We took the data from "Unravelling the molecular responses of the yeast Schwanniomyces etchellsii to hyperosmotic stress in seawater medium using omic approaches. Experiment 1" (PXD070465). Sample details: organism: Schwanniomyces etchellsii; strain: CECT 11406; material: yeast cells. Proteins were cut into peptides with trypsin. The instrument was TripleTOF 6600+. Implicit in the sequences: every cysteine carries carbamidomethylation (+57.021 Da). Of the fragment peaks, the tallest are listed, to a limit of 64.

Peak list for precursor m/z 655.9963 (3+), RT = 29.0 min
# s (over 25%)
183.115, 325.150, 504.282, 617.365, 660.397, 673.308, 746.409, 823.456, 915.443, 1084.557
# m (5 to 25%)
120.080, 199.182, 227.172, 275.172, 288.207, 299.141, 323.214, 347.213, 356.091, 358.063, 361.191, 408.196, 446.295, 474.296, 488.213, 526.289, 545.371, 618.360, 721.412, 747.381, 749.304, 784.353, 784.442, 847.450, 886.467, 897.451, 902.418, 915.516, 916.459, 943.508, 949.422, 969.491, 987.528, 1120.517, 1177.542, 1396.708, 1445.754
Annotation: 288.207 -> y2 +IR, 504.282 -> y4 +SE, 617.365 -> y5 +I, 746.409 -> y6 +E, 847.450 -> y7 +T, 673.308 -> b5, 915.443 -> b7 +LE, 886.467 -> y8-H2O, 408.196 -> int YML, 120.080 -> imm. F
Proposed peptides:
1. IQHYMLEFGTEISEIR, probability 90%
Chemical formula: C88H136N22O27S | Precursor error: +0.2 ppm | Intensity explained: 26% | Backbone bonds with an ion: 7 of 15 | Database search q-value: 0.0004 | Residues the ladder does not order: I1-M5, L6-E7, F8-G9, S13-E14, I15-R16